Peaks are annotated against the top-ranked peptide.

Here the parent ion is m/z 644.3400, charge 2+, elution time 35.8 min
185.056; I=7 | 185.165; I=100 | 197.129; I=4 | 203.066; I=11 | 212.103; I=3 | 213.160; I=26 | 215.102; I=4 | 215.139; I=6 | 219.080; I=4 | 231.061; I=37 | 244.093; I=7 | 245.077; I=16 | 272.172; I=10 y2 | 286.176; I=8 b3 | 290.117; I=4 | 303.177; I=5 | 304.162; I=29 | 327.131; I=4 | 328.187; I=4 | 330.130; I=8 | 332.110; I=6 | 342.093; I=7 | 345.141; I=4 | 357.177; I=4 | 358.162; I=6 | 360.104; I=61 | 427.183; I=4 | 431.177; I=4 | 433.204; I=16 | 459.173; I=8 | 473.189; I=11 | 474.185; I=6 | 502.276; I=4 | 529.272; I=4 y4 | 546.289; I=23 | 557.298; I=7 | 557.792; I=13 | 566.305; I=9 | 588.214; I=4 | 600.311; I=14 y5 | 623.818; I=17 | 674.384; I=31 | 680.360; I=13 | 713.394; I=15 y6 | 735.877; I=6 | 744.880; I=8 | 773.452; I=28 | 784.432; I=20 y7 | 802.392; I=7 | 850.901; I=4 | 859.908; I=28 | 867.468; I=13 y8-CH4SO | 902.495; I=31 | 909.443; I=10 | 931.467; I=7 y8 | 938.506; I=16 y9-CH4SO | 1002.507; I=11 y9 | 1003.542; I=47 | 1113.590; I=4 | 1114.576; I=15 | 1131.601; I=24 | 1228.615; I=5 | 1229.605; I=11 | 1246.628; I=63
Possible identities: {"TALAM[Oxidation]ALAQEPR": "90%"}
Modified residues: oxidation on M5
Elemental formula: C54H94N16O18S
Calculated mass: 1286.6653 Da
Precursor error: +0.1 ppm
Share of listed intensity explained: 13%
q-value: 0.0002
From protein: Iron compound ABC transporter, ATP-binding protein (CT0943, Q8KDV1)
Species: Chlorobaculum tepidum
Observed mass: 1286.665 Da
Probably co-isolated: IVDDEIDQTEVKLEER [z=3] - 213.160 = b2; 304.162 = y2; 328.187 = b3; 433.204 = y3; 546.289 = y4; 674.384 = y5; 773.452 = y6; 902.495 = y7; 1003.542 = y8; 1131.601 = y9; 1246.628 = y10

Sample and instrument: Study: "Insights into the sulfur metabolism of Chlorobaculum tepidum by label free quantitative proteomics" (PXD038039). Biological source: Chlorobaculum tepidum TLS. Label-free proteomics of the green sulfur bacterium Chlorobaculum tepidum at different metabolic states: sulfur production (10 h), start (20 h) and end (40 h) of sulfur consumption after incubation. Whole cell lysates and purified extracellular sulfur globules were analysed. Conditions of this sample: material: extracellular sulfur globules; time: 40 hours post incubation. Digestion was done with trypsin. Fragmentation technique: HCD.